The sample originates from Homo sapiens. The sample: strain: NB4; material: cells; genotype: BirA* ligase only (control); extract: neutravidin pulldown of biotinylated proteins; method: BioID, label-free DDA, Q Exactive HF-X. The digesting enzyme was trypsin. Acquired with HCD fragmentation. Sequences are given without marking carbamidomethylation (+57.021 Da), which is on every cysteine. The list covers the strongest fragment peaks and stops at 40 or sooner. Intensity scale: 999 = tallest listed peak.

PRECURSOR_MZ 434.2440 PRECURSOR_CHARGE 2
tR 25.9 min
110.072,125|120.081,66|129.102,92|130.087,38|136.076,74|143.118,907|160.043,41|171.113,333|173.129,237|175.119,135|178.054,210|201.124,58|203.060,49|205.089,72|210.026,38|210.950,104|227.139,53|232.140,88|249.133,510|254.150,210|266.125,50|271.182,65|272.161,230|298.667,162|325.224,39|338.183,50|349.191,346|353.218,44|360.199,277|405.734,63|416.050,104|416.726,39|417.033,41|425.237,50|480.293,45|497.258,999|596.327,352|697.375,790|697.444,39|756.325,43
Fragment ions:
immonium H: 110.072
a2+: 143.118
b2+: 171.113
int. TV-CO: 173.129
y1+: 175.119
int. TV: 201.124
y2+: 232.140
y4++: 249.133
b3-H2O+: 254.150
int. HQ: 266.125
b3+: 272.161
y5++: 298.667
b7-H2O++: 338.183
y6++: 349.191
b4-H2O+: 353.218
y3+: 360.199
y7++: 405.734
precursor-H2O++: 425.237
y4+: 497.258
y5+: 596.327
y6+: 697.375
Likeliest peptide: GITVHQGR
Estimated probability: 0.99
Molecular formula: C36H62N14O11; Theoretical neutral mass: 866.4722 Da; Explained intensity: 83%; Cleavages seen: 7 of 7; From protein: Kelch-like ECH-associated protein 1 (KEAP1, Q14145); Residues: 558-565; Precursor neutral mass: 866.473 Da; Order not fixed by the main ion series: none